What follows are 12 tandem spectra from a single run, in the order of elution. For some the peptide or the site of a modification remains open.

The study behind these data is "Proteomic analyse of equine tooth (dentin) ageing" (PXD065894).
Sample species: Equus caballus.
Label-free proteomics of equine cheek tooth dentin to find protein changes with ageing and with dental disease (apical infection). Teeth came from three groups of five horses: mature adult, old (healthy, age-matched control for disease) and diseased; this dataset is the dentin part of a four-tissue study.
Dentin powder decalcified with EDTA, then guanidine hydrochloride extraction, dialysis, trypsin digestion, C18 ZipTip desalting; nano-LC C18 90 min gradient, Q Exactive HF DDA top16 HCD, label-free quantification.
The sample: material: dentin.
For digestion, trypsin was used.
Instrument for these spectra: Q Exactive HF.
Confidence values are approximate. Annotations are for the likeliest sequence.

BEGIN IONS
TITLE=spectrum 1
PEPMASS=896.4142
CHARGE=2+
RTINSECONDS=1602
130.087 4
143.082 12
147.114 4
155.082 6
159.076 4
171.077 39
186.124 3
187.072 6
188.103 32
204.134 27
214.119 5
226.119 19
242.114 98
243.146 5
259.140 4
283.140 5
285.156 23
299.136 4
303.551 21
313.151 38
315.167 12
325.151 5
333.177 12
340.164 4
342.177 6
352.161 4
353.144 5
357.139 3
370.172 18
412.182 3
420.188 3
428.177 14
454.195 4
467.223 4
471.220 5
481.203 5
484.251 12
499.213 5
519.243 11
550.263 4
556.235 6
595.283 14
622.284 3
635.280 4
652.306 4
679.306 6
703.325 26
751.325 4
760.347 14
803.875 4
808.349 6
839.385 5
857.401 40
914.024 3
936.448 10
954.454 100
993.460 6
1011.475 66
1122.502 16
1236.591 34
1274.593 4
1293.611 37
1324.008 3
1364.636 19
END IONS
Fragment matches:
130.087	y_1-NH3
143.082	internal AA
147.114	y_1
155.082	internal GP
159.076	a_2
171.077	internal P[+15.9949]G
186.124	y_2-H2O
187.072	b_2
204.134	y_2
226.119	internal PQ
242.114	internal P[+15.9949]GA
283.140	internal GPQ
299.136	internal GPSG
313.151	internal P[+15.9949]GAA
315.167	y_3-H2O
333.177	y_3
340.164	internal GPQG
357.139	b_4
370.172	internal P[+15.9949]GAAG
428.177	b_5
467.223	internal P[+15.9949]GAAGP
471.220	a_6
481.203	b_6-H2O
499.213	b_6
519.243	y_5
556.235	b_7
635.280	b_8-H2O
703.325	y_7
760.347	y_8
839.385	y_9-H2O
857.401	y_9
936.448	y_10-H2O
954.454	y_10
993.460	y_11-H2O
1011.475	y_11
1122.502	y_12-NH3
1236.591	y_13
1293.611	y_14
1364.636	y_15
Call: GEP[+15.9949]GAAGPQGPPGPSGEEGK
Reliability: 75%

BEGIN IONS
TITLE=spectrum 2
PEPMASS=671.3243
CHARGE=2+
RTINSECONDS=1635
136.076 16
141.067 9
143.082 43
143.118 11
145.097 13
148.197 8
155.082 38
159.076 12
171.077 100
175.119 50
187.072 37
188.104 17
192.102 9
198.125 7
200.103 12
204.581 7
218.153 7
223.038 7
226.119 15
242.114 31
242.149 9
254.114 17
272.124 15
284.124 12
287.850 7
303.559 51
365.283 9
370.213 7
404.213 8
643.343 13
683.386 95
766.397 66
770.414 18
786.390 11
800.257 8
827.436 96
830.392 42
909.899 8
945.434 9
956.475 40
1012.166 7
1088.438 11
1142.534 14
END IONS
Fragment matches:
175.119	y_1
200.103	b_3
226.119	internal GPA
242.149	internal AGL
683.386	y_7
770.414	y_8
827.436	y_9
956.475	y_10
1142.534	y_12
Call: GAAGEEGSP[+15.9949]GPAGLR
Reliability: 35%

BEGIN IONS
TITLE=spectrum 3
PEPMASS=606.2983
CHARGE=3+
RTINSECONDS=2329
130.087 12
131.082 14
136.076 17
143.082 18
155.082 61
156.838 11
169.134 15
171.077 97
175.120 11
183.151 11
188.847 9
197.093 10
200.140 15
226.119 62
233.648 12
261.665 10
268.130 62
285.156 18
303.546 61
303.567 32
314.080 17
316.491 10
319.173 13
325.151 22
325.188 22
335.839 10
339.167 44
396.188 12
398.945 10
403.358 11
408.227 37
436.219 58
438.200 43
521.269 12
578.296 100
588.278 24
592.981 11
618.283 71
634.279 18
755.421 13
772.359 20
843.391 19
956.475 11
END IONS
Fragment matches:
155.082	b_2
175.120	y_1
226.119	internal AGP
268.130	b_3
319.173	y_3
325.151	b_4
339.167	internal AGPP[+15.9949]
521.269	b_6
578.296	b_7
618.283	y_6
772.359	y_8
843.391	y_9
956.475	y_10
Call: GPP[+15.9949]GPVGP[+15.9949]P[+15.9949]GLAGPP[+15.9949]GESGR
Reliability: 65%

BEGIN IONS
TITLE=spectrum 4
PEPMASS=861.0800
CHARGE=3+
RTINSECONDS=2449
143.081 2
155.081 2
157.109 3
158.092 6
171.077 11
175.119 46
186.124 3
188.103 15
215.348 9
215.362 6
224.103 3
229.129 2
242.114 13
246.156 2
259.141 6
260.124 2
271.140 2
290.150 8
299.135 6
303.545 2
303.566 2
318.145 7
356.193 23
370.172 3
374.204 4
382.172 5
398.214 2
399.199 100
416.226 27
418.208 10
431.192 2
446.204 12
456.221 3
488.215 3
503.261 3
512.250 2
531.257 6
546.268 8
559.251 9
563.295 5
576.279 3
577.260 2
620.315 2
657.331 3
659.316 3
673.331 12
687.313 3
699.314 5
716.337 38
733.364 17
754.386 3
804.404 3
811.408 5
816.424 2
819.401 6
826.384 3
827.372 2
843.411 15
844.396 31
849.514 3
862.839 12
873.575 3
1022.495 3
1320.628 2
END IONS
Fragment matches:
157.109	y_1-H2O
158.092	y_1-NH3
175.119	y_1
531.257	y_12-H2O++
657.331	y_7
754.386	y_8
811.408	y_9
1022.495	y_11
1320.628	y_15
Call: GENGPVGPTGPVGAAGPSGPNGPP[+15.9949]GPAGSR
Reliability: 25%
Competing matches: GENGPVGPTGPVGAAGPSGPNGPPGP[+15.9949]AGSR, probability 15%

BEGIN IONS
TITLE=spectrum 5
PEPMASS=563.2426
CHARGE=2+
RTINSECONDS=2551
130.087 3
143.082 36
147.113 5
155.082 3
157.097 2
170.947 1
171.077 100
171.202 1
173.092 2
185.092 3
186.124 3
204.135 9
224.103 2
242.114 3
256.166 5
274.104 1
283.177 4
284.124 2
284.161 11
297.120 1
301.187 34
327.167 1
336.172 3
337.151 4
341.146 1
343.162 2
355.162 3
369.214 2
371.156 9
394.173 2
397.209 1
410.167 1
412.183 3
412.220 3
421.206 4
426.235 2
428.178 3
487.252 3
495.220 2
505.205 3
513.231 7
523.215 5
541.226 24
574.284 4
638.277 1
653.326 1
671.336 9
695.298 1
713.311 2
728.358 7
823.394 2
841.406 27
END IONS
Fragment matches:
155.082	y_2-H2O
173.092	y_2
284.124	b_3
341.146	b_4
410.167	b_5-H2O
428.178	b_5
Call: GEPGSPGENGAPG
Reliability: 60%

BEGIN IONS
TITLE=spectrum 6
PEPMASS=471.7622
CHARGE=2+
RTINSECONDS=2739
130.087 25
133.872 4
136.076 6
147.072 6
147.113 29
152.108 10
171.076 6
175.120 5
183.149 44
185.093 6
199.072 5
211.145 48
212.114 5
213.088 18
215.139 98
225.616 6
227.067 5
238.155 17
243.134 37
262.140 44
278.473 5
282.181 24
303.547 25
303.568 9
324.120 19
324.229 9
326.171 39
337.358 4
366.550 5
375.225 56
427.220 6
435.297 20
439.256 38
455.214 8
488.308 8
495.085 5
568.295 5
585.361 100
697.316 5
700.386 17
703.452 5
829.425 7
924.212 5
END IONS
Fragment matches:
130.087	y_1-NH3
147.113	y_1
183.149	internal PL-CO
185.093	internal DP-CO
211.145	internal PL
213.088	internal DP
215.139	a_2
243.134	b_2
262.140	y_2
324.229	internal PLL
326.171	internal DPL
375.225	y_3
427.220	a_4
439.256	internal DPLL
455.214	b_4
488.308	y_4
568.295	b_5
585.361	y_5
700.386	y_6
829.425	y_7
Call: LEDPLLN[+0.9840]K
Reliability: 99%

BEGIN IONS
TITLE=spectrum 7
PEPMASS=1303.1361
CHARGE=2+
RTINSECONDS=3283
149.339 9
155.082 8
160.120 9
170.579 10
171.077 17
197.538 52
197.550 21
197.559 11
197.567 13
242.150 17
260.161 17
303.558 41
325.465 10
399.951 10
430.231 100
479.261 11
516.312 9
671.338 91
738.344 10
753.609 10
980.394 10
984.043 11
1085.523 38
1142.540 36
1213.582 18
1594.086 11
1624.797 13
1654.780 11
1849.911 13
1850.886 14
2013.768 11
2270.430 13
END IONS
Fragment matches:
155.082	internal GP
171.077	internal P[+15.9949]G
242.150	y_2-H2O
260.161	y_2
430.231	y_4
479.261	internal PVGPAG
671.338	y_7
738.344	b_9-H2O
1085.523	y_11
1142.540	y_12
1213.582	y_13
1624.797	y_18
1849.911	y_21
Call: GSDGSVGPVGPAGPIGSAGPP[+15.9949]GFP[+15.9949]GAP[+15.9949]GP[+15.9949]K
Reliability: 35%

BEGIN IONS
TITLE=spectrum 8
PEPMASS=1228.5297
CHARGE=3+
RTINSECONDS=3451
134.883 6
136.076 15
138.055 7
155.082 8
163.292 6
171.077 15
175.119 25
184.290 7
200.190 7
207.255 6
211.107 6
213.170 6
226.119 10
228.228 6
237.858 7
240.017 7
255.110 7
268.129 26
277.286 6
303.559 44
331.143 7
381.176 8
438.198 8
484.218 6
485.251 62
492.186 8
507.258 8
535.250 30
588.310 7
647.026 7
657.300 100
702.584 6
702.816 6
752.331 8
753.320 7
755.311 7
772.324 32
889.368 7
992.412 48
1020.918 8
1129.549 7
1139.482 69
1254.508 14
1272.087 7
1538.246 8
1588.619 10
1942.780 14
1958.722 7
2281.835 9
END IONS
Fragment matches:
136.076	imm Y
155.082	internal GP
171.077	internal GP[+15.9949]
175.119	y_1
211.107	internal PP[+15.9949]
226.119	internal GPA
255.110	b_3-H2O
268.129	internal P[+15.9949]GP
381.176	internal P[+15.9949]P[+15.9949]GP
485.251	y_3
535.250	internal P[+15.9949]P[+15.9949]GPPG
657.300	y_5
752.331	b_9-H2O
753.320	b_9-NH3
772.324	y_6
992.412	y_8
1139.482	y_9
1254.508	y_10
1942.780	y_18
Call: GSQGSQGPAGP[+15.9949]P[+15.9949]GP[+15.9949]P[+15.9949]GPPGPP[+15.9949]GPSGGGYDFGYDGDFYR
Reliability: 15%
Competing matches: GSQGSQGPAGP[+15.9949]P[+15.9949]GP[+15.9949]PGPP[+15.9949]GPP[+15.9949]GPSGGGYDFGYDGDFYR, probability 15%

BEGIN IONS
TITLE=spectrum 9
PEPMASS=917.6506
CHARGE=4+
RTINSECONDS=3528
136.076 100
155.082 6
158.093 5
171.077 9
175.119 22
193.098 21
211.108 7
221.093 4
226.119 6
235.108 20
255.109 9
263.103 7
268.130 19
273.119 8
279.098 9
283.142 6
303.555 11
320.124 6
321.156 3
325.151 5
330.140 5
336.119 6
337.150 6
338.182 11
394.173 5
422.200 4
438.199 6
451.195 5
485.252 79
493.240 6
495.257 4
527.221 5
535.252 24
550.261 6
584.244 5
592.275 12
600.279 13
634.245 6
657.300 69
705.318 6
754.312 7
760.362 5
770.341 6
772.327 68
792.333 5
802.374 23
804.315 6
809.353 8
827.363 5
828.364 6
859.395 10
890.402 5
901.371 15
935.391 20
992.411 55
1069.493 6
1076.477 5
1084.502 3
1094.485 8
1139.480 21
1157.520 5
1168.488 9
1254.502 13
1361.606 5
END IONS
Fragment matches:
136.076	imm Y
155.082	internal GP
158.093	y_1-NH3
171.077	internal P[+15.9949]G
175.119	y_1
193.098	internal GY-CO
211.108	internal PP[+15.9949]
221.093	internal GY
226.119	internal GPA
235.108	internal DF-CO
255.109	b_3-H2O
263.103	internal DF
268.130	internal GPP[+15.9949]
273.119	b_3
279.098	internal YD
283.142	internal QGP
320.124	internal DFG
321.156	y_2-NH3
325.151	internal GPP[+15.9949]G
330.140	b_4
336.119	internal GYD
338.182	y_2
422.200	internal P[+15.9949]GPPG
438.199	internal P[+15.9949]GPP[+15.9949]G
485.252	y_3
493.240	internal PAGPP[+15.9949]G
527.221	b_6-H2O
535.252	internal PP[+15.9949]GPP[+15.9949]G
584.244	b_7-H2O
600.279	y_4
657.300	y_5
754.312	y_6-H2O
770.341	b_9
772.327	y_6
809.353	b_10-H2O
827.363	b_10
935.391	y_7
992.411	y_8
1076.477	b_13-H2O
1094.485	b_13
1139.480	y_9
1254.502	y_10
1361.606	b_16
Call: GSQGSQGPAGPP[+15.9949]GPP[+15.9949]GP[+15.9949]P[+15.9949]GPPGPSGGGYDFGYDGDFYR
Reliability: 15%
Competing matches: GSQGSQGPAGP[+15.9949]PGPP[+15.9949]GPP[+15.9949]GPP[+15.9949]GPSGGGYDFGYDGDFYR, probability 15%

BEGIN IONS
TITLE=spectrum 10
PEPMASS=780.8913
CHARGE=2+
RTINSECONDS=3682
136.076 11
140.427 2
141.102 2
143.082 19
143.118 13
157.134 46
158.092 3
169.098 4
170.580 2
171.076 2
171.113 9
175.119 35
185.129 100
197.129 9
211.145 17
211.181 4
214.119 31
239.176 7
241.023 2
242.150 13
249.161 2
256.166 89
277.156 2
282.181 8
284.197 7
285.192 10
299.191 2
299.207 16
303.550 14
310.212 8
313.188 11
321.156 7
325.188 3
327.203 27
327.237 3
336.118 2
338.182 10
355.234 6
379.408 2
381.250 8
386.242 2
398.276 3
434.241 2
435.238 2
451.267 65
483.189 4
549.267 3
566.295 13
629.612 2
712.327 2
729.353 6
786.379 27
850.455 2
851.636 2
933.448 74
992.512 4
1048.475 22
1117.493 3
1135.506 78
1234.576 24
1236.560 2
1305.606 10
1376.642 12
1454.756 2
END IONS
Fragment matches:
136.076	imm Y
143.082	internal AA
143.118	internal AV-CO
157.134	a_2
158.092	y_1-NH3
171.113	internal AV
175.119	y_1
185.129	b_2
214.119	internal AAA
242.150	internal AAV
249.161	internal LY-CO
256.166	b_3
277.156	internal LY
299.207	a_4
313.188	internal AAAV
321.156	y_2-NH3
327.203	b_4
336.118	internal GYD
338.182	y_2
434.241	y_3-NH3
451.267	y_3
483.189	internal N[+0.9840]FGY
549.267	y_4-NH3
566.295	y_4
712.327	y_5-NH3
729.353	y_5
786.379	y_6
933.448	y_7
1048.475	y_8
1117.493	y_9-H2O
1135.506	y_9
1234.576	y_10
1305.606	y_11
1376.642	y_12
Call: LAAAVSN[+0.9840]FGYDLYR
Reliability: 99%

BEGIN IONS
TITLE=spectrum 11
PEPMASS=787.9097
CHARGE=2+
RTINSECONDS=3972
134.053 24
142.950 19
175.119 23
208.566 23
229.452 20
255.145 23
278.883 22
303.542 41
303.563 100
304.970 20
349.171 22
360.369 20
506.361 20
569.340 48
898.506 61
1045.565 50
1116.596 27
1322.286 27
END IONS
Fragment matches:
175.119	y_1
255.145	y_2-NH3
569.340	y_5
898.506	y_8
1045.565	y_9
1116.596	y_10
Call: EDLTAFSLQ[+0.9840]SPLPR
Reliability: 85%

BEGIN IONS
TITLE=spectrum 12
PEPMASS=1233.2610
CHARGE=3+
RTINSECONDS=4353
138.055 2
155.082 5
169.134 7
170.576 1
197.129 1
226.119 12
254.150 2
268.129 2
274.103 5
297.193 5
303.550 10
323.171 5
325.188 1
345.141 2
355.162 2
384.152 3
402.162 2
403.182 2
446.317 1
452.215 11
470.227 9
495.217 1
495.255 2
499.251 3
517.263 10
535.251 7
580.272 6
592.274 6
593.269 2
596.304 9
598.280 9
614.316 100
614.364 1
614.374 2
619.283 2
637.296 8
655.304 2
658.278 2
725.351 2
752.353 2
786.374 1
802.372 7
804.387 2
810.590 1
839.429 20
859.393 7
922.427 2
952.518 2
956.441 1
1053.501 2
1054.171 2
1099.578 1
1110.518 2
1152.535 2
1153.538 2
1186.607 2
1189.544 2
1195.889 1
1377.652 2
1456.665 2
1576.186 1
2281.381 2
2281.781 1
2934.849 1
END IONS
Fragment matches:
155.082	internal GP
169.134	internal PV-CO
197.129	internal PV
226.119	internal PQ
254.150	internal GPV
268.129	internal GPP[+15.9949]
274.103	b_3
323.171	internal PQP
325.188	internal AGPV
345.141	b_4
384.152	b_5-H2O
402.162	b_5
499.251	y_4-H2O
517.263	y_4
535.251	internal PP[+15.9949]GPP[+15.9949]G
580.272	b_7-H2O
596.304	y_5-H2O
598.280	b_7
614.316	y_5
637.296	b_8-H2O
655.304	b_8
725.351	y_6-NH3
752.353	b_9
839.429	y_7
922.427	b_11
952.518	y_8
1099.578	y_9
1186.607	y_10
1189.544	b_14
1456.665	b_17
Call: TGDAGPVGPP[+15.9949]GPP[+15.9949]GP[+15.9949]PGPPGPPSGGFDFSFLPQPP[+15.9949]QEK
Reliability: 15%
Competing matches: TGDAGPVGPP[+15.9949]GP[+15.9949]PGPP[+15.9949]GPPGPPSGGFDFSFLPQPP[+15.9949]QEK, probability 15%